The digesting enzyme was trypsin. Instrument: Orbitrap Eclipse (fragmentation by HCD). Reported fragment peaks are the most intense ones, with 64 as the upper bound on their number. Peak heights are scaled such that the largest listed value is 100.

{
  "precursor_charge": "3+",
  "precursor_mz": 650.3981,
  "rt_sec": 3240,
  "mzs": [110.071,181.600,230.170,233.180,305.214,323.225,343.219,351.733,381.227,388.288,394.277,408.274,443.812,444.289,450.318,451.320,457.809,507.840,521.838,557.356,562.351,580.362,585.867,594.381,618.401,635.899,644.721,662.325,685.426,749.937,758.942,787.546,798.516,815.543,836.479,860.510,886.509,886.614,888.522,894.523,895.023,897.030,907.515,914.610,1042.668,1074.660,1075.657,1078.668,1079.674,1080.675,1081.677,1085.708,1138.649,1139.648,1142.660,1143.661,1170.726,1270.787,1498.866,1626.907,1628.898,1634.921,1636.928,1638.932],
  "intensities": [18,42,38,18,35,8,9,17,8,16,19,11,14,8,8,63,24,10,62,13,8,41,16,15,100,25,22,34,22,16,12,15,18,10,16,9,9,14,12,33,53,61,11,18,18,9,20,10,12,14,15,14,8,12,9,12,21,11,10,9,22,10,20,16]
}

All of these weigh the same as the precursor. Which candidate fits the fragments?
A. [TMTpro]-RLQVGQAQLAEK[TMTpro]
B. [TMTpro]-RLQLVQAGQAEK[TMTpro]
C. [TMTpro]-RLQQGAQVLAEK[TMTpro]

B; [TMTpro]-RLQLVQAGQAEK[TMTpro]. In terms of matched b and y ions, the counts are 6 for A, 16 for B and 7 for C.

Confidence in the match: 99%
Fragment assignments: 451.320: y1, 580.362: y2, 836.479: y5, 907.515: y6, 351.733: b3++, 815.543: b4, 408.274: b4++, 914.610: b5, 457.809: b5++, 1042.668: b6, 521.838: b6++, 557.356: b7++, 1170.726: b8, 585.867: b8++, 1498.866: b11, 749.937: b11++, 562.351: y2-H2O, 381.227: y4-H2O++, 343.219: b3-NH3++, 798.516: b4-NH3, 787.546: a4, 886.614: a5, 644.721: p-NH3+++, 305.214: cleaved tag